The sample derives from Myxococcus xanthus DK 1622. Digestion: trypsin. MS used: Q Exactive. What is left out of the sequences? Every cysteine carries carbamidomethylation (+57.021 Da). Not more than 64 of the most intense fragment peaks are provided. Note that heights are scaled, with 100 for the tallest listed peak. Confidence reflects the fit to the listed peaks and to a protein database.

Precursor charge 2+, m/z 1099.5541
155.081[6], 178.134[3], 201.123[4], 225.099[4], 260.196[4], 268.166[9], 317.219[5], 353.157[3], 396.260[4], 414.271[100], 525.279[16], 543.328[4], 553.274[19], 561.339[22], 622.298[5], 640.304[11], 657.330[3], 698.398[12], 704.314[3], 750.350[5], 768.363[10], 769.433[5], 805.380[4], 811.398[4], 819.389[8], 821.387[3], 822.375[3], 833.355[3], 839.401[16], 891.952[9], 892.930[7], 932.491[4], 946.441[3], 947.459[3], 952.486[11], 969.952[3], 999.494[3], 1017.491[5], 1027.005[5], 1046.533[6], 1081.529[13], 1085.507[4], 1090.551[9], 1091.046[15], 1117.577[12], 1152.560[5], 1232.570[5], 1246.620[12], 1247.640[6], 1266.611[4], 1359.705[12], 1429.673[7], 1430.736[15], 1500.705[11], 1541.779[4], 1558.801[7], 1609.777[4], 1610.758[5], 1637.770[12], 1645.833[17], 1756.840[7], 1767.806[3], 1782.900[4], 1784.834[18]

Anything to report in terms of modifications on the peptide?
None to report.

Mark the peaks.
260.196 [y2 +LK], 317.219 [y3 +G], 414.271 [y4 +P], 561.339 [y5 +F], 698.398 [y6 +H], 769.433 [y7 +A], 932.491 [y8 +Y], 1046.533 [y9 +N], 1117.577 [y10 +A], 1246.620 [y11 +E], 1359.705 [y12 +L], 1430.736 [y13 +A], 1558.801 [y14 +Q], 1645.833 [y15 +S], 1782.900 [y16 +H], 891.952 [y16++], 999.494 [y18++ +SQ], 201.123 [b2 +LS], 553.274 [b5 +SQH], 640.304 [b6 +S], 768.363 [b7 +Q], 839.401 [b8 +A], 952.486 [b9 +L], 1081.529 [b10 +E], 1152.560 [b11 +A], 1266.611 [b12 +N], 1429.673 [b13 +Y], 1500.705 [b14 +A], 1637.770 [b15 +H], 819.389 [b15++], 1784.834 [b16 +F], 892.930 [b16++], 969.952 [b18++ +PG], 396.260 [y4-H2O], 1541.779 [y14-NH3], 947.459 [y17-NH3++], 622.298 [b6-H2O], 750.350 [b7-H2O], 821.387 [b8-H2O], 822.375 [b8-NH3], 1767.806 [b16-NH3], 1017.491 [b19-H2O++], 525.279 [a5], 1609.777 [a15], 1756.840 [a16], 1090.551 [precursor-H2O++], 1091.046 [precursor-NH3++], 155.081 [int(PG)], 225.099 [int(HS)], 268.166 [int(PGL)], 353.157 [int(SQH)]

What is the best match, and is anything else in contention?
LSSQHSQALEANYAHFPGLK (near certain)